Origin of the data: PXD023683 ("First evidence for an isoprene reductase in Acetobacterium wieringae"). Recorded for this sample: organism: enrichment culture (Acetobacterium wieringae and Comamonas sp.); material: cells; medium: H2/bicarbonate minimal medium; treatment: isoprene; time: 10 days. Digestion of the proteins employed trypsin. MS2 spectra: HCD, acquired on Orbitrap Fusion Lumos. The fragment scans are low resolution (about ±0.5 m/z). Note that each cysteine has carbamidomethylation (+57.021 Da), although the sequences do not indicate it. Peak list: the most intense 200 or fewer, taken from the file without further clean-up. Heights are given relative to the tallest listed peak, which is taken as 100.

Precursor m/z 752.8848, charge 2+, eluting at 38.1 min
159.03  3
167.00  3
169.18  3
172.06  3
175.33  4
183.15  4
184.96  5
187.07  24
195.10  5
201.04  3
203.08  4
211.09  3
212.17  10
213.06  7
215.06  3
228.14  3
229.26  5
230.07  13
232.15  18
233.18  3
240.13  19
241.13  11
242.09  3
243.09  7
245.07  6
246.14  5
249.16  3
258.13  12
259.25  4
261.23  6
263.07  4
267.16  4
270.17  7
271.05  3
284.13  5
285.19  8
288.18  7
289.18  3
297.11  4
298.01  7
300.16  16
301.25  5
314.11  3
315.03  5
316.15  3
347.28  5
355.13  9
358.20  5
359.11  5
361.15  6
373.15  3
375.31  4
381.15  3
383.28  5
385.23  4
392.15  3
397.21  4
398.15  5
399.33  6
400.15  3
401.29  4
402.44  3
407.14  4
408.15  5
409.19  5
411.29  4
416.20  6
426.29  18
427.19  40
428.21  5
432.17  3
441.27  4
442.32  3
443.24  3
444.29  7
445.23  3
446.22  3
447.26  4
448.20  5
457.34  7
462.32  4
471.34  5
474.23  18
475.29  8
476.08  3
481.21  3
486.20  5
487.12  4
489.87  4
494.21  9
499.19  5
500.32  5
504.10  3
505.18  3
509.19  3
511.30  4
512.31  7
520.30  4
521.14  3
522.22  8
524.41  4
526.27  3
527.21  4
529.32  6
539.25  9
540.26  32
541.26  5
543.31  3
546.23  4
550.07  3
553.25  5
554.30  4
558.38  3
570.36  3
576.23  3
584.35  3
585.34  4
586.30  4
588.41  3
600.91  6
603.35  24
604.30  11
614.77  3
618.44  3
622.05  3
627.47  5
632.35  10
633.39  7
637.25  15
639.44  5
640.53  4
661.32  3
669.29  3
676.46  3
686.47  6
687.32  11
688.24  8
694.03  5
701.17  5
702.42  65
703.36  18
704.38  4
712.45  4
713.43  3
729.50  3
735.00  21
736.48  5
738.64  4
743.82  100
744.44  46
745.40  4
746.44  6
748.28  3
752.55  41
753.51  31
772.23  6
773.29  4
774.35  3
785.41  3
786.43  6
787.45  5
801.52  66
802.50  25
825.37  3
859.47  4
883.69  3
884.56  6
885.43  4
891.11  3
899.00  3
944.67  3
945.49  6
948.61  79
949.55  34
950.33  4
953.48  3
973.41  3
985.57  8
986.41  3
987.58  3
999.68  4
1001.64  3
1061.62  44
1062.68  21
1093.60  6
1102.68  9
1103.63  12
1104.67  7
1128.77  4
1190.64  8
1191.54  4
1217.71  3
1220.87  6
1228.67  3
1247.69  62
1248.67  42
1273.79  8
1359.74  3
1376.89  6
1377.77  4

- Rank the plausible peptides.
  #1 QEGELFVVELEGR (0.99)

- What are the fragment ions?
  230.07 (a2), 232.15 (y2), 240.13 (b2-H2O), 258.13 (b2), 297.11 (b3-H2O), 361.15 (y3), 416.20 (a4), 426.29 (b4-H2O), 427.19 (b4-NH3), 428.21 (b4-NH3 isotope), 444.29 (b4), 474.23 (y4), 529.32 (a5), 539.25 (b5-H2O), 540.26 (b5-NH3), 541.26 (b5-NH3 isotope), 585.34 (y5-H2O), 603.35 (y5), 604.30 (y5 isotope), 687.32 (b6-NH3), 702.42 (y6), 703.36 (y6 isotope), 743.82 (precursor-H2O^2+), 785.41 (b7-H2O), 786.43 (b7-NH3), 801.52 (y7), 802.50 (y7 isotope), 948.61 (y8), 949.55 (y8 isotope), 1061.62 (y9), 1062.68 (y9 isotope), 1190.64 (y10), 1191.54 (y10 isotope), 1247.69 (y11), 1248.67 (y11 isotope), 1359.74 (y12-NH3)

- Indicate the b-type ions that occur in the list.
  b2 and b4.

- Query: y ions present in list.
  y2, y3, y4, y5, y6, y7, y8, y9, y10 and y11.

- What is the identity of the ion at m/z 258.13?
  The m/z 258.13 peak is b2, meaning the first 2 residues (QE), charge 1+.

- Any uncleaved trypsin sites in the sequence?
  No missed sites.